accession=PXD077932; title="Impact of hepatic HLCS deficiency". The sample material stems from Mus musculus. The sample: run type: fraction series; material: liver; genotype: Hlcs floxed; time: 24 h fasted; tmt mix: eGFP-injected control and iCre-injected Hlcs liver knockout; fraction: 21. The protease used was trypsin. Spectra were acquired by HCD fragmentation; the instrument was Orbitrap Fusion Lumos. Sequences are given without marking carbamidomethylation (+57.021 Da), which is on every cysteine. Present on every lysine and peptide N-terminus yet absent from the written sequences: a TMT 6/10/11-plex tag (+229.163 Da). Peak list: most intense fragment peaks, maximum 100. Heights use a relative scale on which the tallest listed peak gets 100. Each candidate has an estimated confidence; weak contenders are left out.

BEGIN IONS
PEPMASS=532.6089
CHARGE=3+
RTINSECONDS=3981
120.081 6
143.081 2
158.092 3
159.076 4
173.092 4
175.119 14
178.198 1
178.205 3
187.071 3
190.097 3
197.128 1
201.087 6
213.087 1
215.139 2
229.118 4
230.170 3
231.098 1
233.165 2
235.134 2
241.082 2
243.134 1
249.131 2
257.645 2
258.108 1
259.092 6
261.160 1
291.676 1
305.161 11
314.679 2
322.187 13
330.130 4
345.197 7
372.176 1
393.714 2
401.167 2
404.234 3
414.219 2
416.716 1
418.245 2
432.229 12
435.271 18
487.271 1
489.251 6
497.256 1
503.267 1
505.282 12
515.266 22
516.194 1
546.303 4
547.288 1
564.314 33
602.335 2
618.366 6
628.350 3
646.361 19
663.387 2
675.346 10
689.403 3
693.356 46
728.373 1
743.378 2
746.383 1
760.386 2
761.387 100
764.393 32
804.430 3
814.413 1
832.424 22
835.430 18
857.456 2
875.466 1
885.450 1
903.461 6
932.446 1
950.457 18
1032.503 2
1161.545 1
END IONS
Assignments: 120.081 immonium F; 143.081 int. AA; 158.092 y1-NH3; 159.076 int. DA-CO; 173.092 int. AE-CO; 175.119 y1; 187.071 int. DA; 197.128 int. TL-H2O; 201.087 int. AE; 215.139 int. TL; 229.118 int. LD; 230.170 intact tag; 231.098 int. EE-CO; 233.165 int. IF-CO; 241.082 int. EE-H2O; 243.134 int. EI; 258.108 int. DAA; 259.092 int. EE; 261.160 int. IF; 305.161 y2-NH3; 322.187 y2; 330.130 int. AEE; 345.197 b1; 372.176 int. EEI; 401.167 int. AAEE; 404.234 a2; 414.219 b2-H2O; 418.245 y3-NH3; 432.229 b2; 435.271 y3; 505.282 a3; 515.266 b3-H2O; 546.303 y4-H2O; 547.288 y4-NH3; 564.314 y4; 618.366 a4; 628.350 b4-H2O; 646.361 b4; 675.346 y5-H2O; 693.356 y5; 743.378 b5-H2O; 746.383 y6-H2O; 761.387 b5; 764.393 y6; 804.430 a6; 814.413 b6-H2O; 832.424 b6; 835.430 y7; 875.466 a7; 885.450 b7-H2O; 903.461 b7; 932.446 y8-H2O; 950.457 y8; 1032.503 b8; 1161.545 b9
Best match: DSTLDAAEEIFR [99%]
Calculated mass: 1594.8042 Da
Intensity explained: 92%
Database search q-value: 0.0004
Species: Mus musculus
Order not fixed by the main ion series: T3-L4